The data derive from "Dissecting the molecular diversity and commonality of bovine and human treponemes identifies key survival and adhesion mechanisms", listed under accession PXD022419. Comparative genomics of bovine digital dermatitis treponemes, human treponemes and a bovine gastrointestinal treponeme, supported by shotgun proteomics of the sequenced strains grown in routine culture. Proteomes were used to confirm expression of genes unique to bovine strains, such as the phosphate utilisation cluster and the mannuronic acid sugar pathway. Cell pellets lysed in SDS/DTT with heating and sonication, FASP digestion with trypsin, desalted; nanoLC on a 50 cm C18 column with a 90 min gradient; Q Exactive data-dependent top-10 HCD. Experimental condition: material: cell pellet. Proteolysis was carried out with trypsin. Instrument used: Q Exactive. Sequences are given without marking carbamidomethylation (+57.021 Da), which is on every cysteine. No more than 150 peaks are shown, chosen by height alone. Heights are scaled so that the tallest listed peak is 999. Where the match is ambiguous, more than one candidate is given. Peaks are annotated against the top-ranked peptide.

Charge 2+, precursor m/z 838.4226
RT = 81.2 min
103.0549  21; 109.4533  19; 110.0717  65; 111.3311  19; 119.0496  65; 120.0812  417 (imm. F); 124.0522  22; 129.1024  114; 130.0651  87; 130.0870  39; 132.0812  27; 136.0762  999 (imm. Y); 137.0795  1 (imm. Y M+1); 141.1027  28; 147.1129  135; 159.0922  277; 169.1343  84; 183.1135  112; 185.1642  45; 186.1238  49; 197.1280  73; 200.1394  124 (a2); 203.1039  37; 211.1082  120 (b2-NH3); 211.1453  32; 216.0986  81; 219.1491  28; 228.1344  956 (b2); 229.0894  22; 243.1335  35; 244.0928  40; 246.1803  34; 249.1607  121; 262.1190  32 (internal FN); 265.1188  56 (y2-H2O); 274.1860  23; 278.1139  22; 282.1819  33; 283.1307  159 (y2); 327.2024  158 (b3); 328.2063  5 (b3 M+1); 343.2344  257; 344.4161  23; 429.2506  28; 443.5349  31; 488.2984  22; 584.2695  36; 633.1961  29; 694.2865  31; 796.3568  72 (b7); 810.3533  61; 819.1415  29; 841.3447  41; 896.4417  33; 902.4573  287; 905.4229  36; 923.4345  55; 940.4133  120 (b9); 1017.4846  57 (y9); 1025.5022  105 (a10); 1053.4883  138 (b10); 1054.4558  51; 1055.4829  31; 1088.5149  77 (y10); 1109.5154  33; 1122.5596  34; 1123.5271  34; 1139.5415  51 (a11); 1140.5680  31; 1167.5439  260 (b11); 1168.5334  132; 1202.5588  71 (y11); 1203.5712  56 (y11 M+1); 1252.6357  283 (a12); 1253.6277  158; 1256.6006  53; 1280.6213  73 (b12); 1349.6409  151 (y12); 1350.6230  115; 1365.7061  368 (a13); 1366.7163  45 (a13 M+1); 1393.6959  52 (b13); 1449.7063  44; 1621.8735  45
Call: INVFNADGSINLLYT with a sodium ion in place of a proton (+21.982 Da) (unlocalised)
Match confidence: 90%
Observed mass: 1674.831 Da